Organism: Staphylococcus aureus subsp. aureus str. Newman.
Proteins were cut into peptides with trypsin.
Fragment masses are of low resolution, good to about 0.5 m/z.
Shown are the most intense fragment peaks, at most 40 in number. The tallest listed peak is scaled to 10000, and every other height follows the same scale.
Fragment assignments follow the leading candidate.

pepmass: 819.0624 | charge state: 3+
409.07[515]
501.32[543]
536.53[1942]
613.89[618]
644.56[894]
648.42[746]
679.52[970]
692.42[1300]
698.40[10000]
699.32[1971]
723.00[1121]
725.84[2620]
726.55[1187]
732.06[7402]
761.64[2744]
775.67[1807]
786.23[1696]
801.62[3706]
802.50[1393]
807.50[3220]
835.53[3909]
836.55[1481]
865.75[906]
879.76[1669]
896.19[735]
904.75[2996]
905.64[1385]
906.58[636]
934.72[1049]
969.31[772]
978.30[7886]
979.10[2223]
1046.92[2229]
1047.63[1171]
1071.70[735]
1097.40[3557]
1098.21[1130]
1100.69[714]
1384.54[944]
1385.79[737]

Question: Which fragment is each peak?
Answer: 698.40: y6 | 835.53: y7 | 934.72: y8 | 1071.70: y9 | 536.53: y9^2+ | 644.56: y11^2+ | 775.67: y13^2+ | 904.75: y15^2+ | 978.30: y16^2+ | 1046.92: y17^2+ | 1097.40: y18^2+ | 732.06: y18^3+ | 786.23: y19^3+ | 501.32: b4 | 648.42: b5 | 1384.54: b11 | 761.64: b12^2+ | 879.76: b14^2+ | 699.32: y6 isotope | 836.55: y7 isotope

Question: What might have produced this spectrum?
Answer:
1. VYTHFEEYVTDHVHPMTALR[+10.0083] - secure

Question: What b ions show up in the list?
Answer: b4, b5, b11, b12 and b14.

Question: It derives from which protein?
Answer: Citrate synthase (citZ, A0A0H3K8Z0), residues 77 to 96.

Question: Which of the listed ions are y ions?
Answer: y6, y7, y8, y9, y11, y13, y15, y16, y17, y18 and y19.

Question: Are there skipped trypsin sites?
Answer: No missed cleavages.